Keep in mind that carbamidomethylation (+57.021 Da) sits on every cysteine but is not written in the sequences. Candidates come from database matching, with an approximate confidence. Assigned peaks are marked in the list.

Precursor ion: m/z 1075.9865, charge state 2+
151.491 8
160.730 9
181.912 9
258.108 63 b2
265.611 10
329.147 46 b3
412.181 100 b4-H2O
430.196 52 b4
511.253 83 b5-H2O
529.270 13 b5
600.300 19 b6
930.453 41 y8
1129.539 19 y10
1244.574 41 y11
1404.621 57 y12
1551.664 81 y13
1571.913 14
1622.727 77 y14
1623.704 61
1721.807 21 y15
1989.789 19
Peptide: (+43.01)-DVATVAFCDAQSTSEIHEK, 85%
Modifications: carbamylation on the N-terminus | Chemical formula: C89H139N25O35S | Intensity explained: 84% | Bonds covered: 9 of 18 | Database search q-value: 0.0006 | Stretches of unproven order: D1-V2, A10-Q11, S12-K19

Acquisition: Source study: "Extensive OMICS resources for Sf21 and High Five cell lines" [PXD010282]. The study covers Spodoptera frugiperda and Trichoplusia ni. Experimental condition: strain: High Five; material: cells; extract: tryptic peptides, high pH reversed-phase prefractionated; method: MaxQuant Andromeda peak list, HCD FTMS. enzyme=trypsin. The peak lists were processed by MaxQuant, which moves fragments of known charge to their 1+ m/z.